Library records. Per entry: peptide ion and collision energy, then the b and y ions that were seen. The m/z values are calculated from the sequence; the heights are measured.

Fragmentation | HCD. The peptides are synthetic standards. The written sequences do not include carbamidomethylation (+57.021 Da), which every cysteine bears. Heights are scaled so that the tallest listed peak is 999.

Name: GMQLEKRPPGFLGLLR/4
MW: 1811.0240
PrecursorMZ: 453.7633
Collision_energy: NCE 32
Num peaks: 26
175.1190 173 y1
189.0692 69 b2
201.1472 18 y3^2
229.6579 16 y4^2
286.2000 15 y5^2
288.2030 274 y2
317.1278 164 b3
401.2871 145 y3
430.2119 29 b4
458.3085 999 y4
470.7553 11 b8^2
485.2976 20 y9^2
519.2817 47 b9^2
541.9946 14 y14^3
547.7924 202 b10^2
559.2545 29 b5
571.3926 118 y5
585.6748 17 y15^3
621.3266 218 b11^2
627.3957 31 y11^2
677.8687 10 b12^2
691.9170 45 y12^2
706.3794 46 b13^2
748.4590 31 y13^2
843.4506 29 b7
1037.5560 19 b9

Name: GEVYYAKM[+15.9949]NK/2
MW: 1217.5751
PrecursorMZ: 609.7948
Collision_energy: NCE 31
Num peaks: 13
147.1128 106 y1
187.0713 999 b2
286.1397 834 b3
385.6969 156 y6^2
408.1911 276 y3
449.2031 132 b4
467.2286 964 y7^2
516.7628 890 y8^2
536.2861 261 y4
607.3232 646 y5
770.3865 912 y6
933.4499 999 y7
1032.5183 181 y8

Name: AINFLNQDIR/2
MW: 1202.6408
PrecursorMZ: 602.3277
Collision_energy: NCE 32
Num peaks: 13
175.1190 383 y1
185.1284 340 b2
288.2030 819 y2
299.1714 363 b3
403.2299 119 y3
446.2398 103 b4
453.2456 54 y7^2
510.2671 29 y8^2
531.2885 95 y4
645.3315 734 y5
758.4155 821 y6
905.4839 534 y7
1019.5269 999 y8

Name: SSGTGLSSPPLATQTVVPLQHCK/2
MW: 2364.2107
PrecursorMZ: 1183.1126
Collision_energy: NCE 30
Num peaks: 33
175.0713 7 b2
307.1435 97 y2
333.1405 24 b4
390.1619 47 b5
444.2024 210 y3
503.2460 75 b6
572.2609 134 y4
590.2780 25 b7
677.3101 41 b8
685.3450 20 y5
691.3665 33 y12^2
774.3629 17 b9
782.3978 999 y6
796.4349 35 y14^2
844.9612 667 y15^2
881.4662 224 y7
888.4773 34 y16^2
931.9933 21 y17^2
980.5346 58 y8
984.4996 22 b11
1055.5367 40 b12
1081.5823 88 y9
1156.5845 13 b13
1209.6409 34 y10
1310.6885 124 y11
1381.7256 70 y12
1484.7592 8 b16
1494.8097 13 y13
1583.8275 14 b17
1591.8624 73 y14
1688.9153 226 y15
1775.9473 35 y16
1862.9792 27 y17

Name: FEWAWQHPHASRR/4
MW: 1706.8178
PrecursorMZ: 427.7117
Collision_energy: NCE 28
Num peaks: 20
175.1190 118 y1
241.8051 10 y6^3
245.1482 5 y4^2
277.1183 253 b2
287.4915 23 y7^3
313.6777 46 y5^2
362.2041 463 y6^2
392.2041 135 y9^3
415.8831 183 y10^3
418.2521 11 y3
430.7335 376 y7^2
477.9095 165 y11^3
489.2892 30 y4
494.7628 488 y8^2
534.2347 10 b4
587.8025 990 y9^2
623.3210 999 y10^2
626.3481 11 y5
716.3607 10 y11^2
723.4009 39 y6

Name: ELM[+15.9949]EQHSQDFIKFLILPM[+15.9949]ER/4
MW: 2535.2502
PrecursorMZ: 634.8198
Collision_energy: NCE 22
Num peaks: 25
175.1190 15 y1
243.1339 54 b2
274.6285 337 y4^2
304.1616 9 y2
331.1705 123 y5^2
390.1693 19 b3
451.1969 12 y3
548.2497 999 y4
588.2872 20 b14^3
625.9818 21 b15^3
630.6696 49 y15^3
638.3783 19 y10^2
661.3338 152 y5
663.6765 21 b16^3
673.3558 66 y16^3
711.9125 27 y11^2
716.3700 190 y17^3
765.3818 236 y18^3
769.4260 44 y12^2
774.4178 61 y6
876.9713 14 y14^2
881.9271 23 b14^2
938.4691 47 b15^2
995.0112 12 b16^2
1374.5995 10 b11

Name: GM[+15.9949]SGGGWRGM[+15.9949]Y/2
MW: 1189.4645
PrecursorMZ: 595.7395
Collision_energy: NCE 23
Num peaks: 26
182.0812 76 y1
205.0641 752 b2
292.0962 234 b3
329.1166 31 y2
349.1176 65 b4
386.1380 84 y3
393.1736 7 y6^2
403.1741 14 b8^2
406.1391 41 b5
421.6843 23 y7^2
431.6849 9 b9^2
450.1951 16 y8^2
463.1606 26 b6
493.7111 190 y9^2
505.2026 304 b10^2
542.2391 154 y4
567.2288 114 y10^2
649.2399 34 b7
728.3185 94 y5
785.3399 141 y6
805.3410 129 b8
842.3614 219 y7
862.3624 24 b9
899.3829 359 y8
986.4149 999 y9
1009.3978 28 b10

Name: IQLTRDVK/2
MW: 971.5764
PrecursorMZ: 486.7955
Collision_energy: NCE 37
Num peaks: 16
147.1128 365 y1
242.1499 287 b2
246.1812 439 y2
355.2340 25 b3
361.2082 26 y3
364.2085 9 b6^2
366.2242 9 y6^2
430.2534 56 y7^2
456.2816 10 b4
517.3093 54 y4
612.3828 48 b5
618.3569 290 y5
727.4097 521 b6
731.4410 999 y6
826.4781 32 b7
859.4996 399 y7

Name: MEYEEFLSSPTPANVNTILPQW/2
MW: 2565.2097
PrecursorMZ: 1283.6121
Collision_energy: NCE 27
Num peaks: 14
333.1557 56 y2
424.1537 12 b3
430.2085 999 y3
543.2925 256 y4
553.1963 11 b4
829.3073 56 b6
942.3914 68 b7
1029.4233 36 b8
1116.4554 39 b9
1252.6685 37 y11
1314.5558 11 b11
1450.7689 66 y13
1482.6458 14 b13
1537.8009 16 y14